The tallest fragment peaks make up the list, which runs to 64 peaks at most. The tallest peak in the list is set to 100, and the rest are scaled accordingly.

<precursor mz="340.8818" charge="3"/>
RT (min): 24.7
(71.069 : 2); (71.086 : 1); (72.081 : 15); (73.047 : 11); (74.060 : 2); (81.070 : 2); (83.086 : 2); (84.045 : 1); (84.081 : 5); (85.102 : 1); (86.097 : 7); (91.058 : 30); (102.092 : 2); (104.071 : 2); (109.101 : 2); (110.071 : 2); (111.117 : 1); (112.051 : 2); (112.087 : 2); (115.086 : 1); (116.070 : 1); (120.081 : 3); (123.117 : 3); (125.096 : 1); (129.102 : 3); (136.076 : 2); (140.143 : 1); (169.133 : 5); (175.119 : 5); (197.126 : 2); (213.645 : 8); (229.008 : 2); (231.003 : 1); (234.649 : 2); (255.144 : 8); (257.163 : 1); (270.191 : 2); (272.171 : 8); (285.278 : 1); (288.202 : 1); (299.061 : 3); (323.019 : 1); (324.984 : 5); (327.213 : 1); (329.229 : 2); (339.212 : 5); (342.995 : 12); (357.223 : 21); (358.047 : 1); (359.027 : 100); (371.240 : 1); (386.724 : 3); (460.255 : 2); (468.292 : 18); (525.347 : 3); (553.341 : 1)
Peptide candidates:
1. RLSPVPVPR 0.99
Chemical formula: C46H81N15O11 | Calculated mass: 1019.6240 Da | Mass error: -0.4 ppm | Explained intensity: 30% | Cleavages seen: 6 of 8 | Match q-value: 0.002 | Source protein: RNA-binding protein Raly (RALY, Q9UKM9) | Organism: Homo sapiens
Explained peaks:
(71.069 : 2) [?]; (71.086 : 1) [?]; (72.081 : 15) [V immonium]; (73.047 : 11) [?]; (74.060 : 2) [?]; (81.070 : 2) [?]; (83.086 : 2) [?]; (84.045 : 1) [?]; (84.081 : 5) [?]; (85.102 : 1) [?]; (86.097 : 7) [L/I immonium]; (91.058 : 30) [?]; (102.092 : 2) [?]; (104.071 : 2) [?]; (109.101 : 2) [?]; (110.071 : 2) [?]; (111.117 : 1) [?]; (112.051 : 2) [?]; (112.087 : 2) [R-NH3 immonium]; (115.086 : 1) [?]; (116.070 : 1) [?]; (120.081 : 3) [?]; (123.117 : 3) [?]; (125.096 : 1) [?]; (129.102 : 3) [?]; (136.076 : 2) [?]; (140.143 : 1) [?]; (169.133 : 5) [?]; (175.119 : 5) [y1]; (197.126 : 2) [?]; (213.645 : 8) [?]; (229.008 : 2) [?]; (231.003 : 1) [?]; (234.649 : 2) [y4++]; (255.144 : 8) [y2-NH3]; (257.163 : 1) [?]; (270.191 : 2) [b2]; (272.171 : 8) [y2]; (285.278 : 1) [?]; (288.202 : 1) [?]; (299.061 : 3) [?]; (323.019 : 1) [?]; (324.984 : 5) [?]; (327.213 : 1) [?]; (329.229 : 2) [a3]; (339.212 : 5) [b3-H2O]; (342.995 : 12) [?]; (357.223 : 21) [b3]; (358.047 : 1) [?]; (359.027 : 100) [?]; (371.240 : 1) [y3]; (386.724 : 3) [?]; (460.255 : 2) [?]; (468.292 : 18) [y4]; (525.347 : 3) [a5]; (553.341 : 1) [b5]

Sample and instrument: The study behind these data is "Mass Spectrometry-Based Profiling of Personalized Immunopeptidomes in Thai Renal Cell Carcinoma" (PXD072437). The sample was prepared from Homo sapiens. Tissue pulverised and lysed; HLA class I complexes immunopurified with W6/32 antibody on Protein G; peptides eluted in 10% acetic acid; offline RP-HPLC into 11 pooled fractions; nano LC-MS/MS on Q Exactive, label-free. Experimental condition: material: kidney tumour tissue; clinical group: renal cell carcinoma; extract: HLA class I immunopeptides (W6/32 immunoprecipitation); fraction: 1. Was there a digestion step? No, the peptides were measured without protease treatment. The experiment used Q Exactive HF as its mass spectrometer.